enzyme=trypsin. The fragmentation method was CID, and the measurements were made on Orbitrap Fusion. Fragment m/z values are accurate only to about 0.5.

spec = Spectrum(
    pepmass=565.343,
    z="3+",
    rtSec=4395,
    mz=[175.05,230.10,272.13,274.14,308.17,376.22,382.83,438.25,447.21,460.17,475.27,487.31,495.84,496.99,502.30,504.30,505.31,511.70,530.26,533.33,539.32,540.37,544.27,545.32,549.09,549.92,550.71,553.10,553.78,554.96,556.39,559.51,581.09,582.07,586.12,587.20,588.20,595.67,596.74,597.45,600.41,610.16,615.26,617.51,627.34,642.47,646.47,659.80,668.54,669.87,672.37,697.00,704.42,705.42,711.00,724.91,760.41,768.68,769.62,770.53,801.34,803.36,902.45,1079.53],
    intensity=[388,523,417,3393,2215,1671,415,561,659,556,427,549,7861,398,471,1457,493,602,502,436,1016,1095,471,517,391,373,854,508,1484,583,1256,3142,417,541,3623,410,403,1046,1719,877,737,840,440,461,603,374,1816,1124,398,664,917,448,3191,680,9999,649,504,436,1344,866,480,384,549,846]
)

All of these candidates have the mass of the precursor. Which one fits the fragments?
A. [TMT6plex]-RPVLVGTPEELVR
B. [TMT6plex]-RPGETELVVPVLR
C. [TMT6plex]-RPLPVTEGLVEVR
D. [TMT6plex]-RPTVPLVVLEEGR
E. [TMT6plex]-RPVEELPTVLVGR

C = [TMT6plex]-RPLPVTEGLVEVR.

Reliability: 0.99
Interpreted peaks: 175.05 is y1+ | 274.14 is y2+ | 502.30 is y4+ | 615.26 is y5+ | 308.17 is y5++ | 672.37 is y6+ | 801.34 is y7+ | 902.45 is y8+ | 447.21 is b6++ | 1079.53 is b8+ | 540.37 is b8++ | 596.74 is b9++ | 646.47 is b10++ | 711.00 is b11++ | 760.41 is b12++ | 559.51 is precursor-H2O+++